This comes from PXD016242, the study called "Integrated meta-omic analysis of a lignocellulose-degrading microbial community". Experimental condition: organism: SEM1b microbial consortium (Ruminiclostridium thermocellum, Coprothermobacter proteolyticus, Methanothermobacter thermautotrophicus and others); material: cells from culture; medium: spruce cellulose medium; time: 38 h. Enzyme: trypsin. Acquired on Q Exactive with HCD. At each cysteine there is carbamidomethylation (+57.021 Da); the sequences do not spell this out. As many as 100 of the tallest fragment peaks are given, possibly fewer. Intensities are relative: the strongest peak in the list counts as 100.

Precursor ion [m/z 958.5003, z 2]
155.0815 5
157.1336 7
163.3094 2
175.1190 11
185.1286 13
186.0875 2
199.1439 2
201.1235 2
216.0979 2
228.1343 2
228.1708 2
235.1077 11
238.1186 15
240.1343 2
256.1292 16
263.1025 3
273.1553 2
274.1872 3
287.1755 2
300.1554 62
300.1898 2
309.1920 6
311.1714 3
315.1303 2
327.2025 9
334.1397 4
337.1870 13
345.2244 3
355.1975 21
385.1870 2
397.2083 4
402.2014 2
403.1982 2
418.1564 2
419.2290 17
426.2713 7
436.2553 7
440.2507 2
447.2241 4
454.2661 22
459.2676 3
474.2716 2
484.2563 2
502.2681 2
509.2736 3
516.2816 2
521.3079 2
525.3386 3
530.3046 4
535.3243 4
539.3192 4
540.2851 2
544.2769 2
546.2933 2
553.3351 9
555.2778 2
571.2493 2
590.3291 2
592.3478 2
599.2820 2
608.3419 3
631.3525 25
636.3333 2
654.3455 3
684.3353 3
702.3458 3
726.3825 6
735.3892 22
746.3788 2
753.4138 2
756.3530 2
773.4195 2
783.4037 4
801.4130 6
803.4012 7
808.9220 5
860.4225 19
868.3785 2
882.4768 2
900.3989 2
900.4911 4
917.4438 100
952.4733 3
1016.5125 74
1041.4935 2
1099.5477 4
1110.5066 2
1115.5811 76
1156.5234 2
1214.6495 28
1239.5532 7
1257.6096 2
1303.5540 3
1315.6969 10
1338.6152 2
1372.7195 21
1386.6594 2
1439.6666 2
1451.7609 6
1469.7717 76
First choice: LADFPGTVVVGGGDTANAVR
Est. probability: 99%
Calculated mass: 1914.9799 Da | Error: +3.2 ppm | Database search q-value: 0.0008 | Protein match: Phosphoglycerate kinase (pgk, B5Y8I0) | Taxon: Coprothermobacter proteolyticus | Order taken from the database: L1-A2
Peak assignments: internal-PG (155.08) | a2 (157.13) | y1 (175.12) | b2 (185.13) | internal-AN (186.09) | internal-VV (199.14) | internal-TV (201.12) | internal-DF-28 (235.11) | internal-PGT-18 (238.12) | internal-PGT (256.13) | internal-DF (263.10) | y2 (274.19) | b3 (300.16) | internal-TVV (300.19) | internal-ADF (334.14) | y3 (345.22) | internal-PGTV (355.20) | internal-FPGT (403.20) | a4 (419.23) | b4 (447.22) | internal-PGTVV (454.27) | y4 (459.27) | a5 (516.28) | y5 (530.30) | b5 (544.28) | internal-PGTVVV (553.34) | y6 (631.35) | b7-18 (684.34) | b7 (702.35) | y16-18^2 (726.38) | y16^2 (735.39) | y7 (746.38) | a8 (773.42) | b8-18 (783.40) | b8 (801.41) | y8 (803.40) | y17^2 (808.92) | y9 (860.42) | b9-18 (882.48) | b9 (900.49) | y10 (917.44) | y11 (1016.51) | y12 (1115.58) | y13 (1214.65) | y14 (1315.70) | y15 (1372.72) | y16-18 (1451.76) | y16 (1469.77)